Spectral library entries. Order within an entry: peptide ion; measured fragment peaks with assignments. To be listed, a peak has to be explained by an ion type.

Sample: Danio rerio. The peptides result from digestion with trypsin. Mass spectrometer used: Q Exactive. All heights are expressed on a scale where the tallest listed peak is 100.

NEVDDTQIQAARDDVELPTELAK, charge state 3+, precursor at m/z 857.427
(185.128,15%) <internal LA>
(199.107,11%) <internal PT>
(201.123,15%) <y2-NH3>
(215.139,13%) <internal EL-CO>
(216.098,74%) <a2>
(218.150,24%) <y2>
(226.082,40%) <b2-H2O>
(243.134,13%) <internal EL>
(244.092,100%) <b2>
(310.139,22%) <internal PTE-H2O>
(328.150,18%) <internal PTE>
(331.234,18%) <y3>
(343.161,43%) <b3>
(441.234,13%) <internal ELPT>
(460.278,10%) <y4>
(658.377,67%) <y6>
(764.401,22%) <y14 2+>
(771.460,15%) <y7>
(828.435,27%) <y15 2+>
(828.935,34%) <y15 2+ 13C>
(884.975,41%) <y16 2+>
(999.524,41%) <y18 2+>
(1114.554,75%) <y20 2+>
(1164.091,51%) <y21 2+>
(1164.594,80%) <y21 2+ 13C>
Match confidence: 0.99

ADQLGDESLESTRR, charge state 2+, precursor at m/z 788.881
(175.118,29%) <y1>
(187.071,10%) <b2>
(201.123,8%) <internal SL>
(244.092,6%) <internal DQ>
(315.129,29%) <b3>
(424.730,13%) <y7 2+>
(480.249,11%) <y8-H2O 2+>
(489.252,85%) <y8 2+>
(502.271,7%) <y4-NH3>
(519.299,12%) <y4>
(575.275,9%) <y10 2+>
(631.815,11%) <y11 2+>
(686.838,18%) <y12-H2O 2+>
(687.334,45%) <y12-NH3 2+>
(695.848,100%) <y12 2+>
(779.878,25%) <precursor-H2O 2+>
(831.430,10%) <y7-NH3>
(848.456,8%) <y7>
(977.495,7%) <y8>
(1132.522,25%) <y10-NH3>
(1149.543,10%) <y10>
Match confidence: 0.99

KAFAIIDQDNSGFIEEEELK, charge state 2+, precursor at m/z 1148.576
(200.139,17%) <b2>
(219.112,37%) <internal AF>
(242.187,18%) <y2-H2O>
(260.197,36%) <y2>
(290.149,75%) <internal AFA>
(329.195,25%) <b3-H2O>
(390.248,25%) <a4>
(403.232,44%) <internal AFAI>
(418.244,67%) <b4>
(470.260,29%) <internal IIDQ>
(503.332,61%) <a5>
(518.281,22%) <y4>
(531.329,100%) <b5>
(616.415,20%) <a6>
(644.411,80%) <b6>
(647.322,30%) <y5>
(759.433,54%) <b7>
(776.362,54%) <y6>
(889.449,43%) <y7>
(1036.519,23%) <y8>
(1093.541,37%) <y9>
(1180.577,37%) <y10>
(1294.608,32%) <y11>
(1295.603,34%) <y11 13C>
(1409.643,45%) <y12>
(1765.795,81%) <y15>
Match confidence: 0.99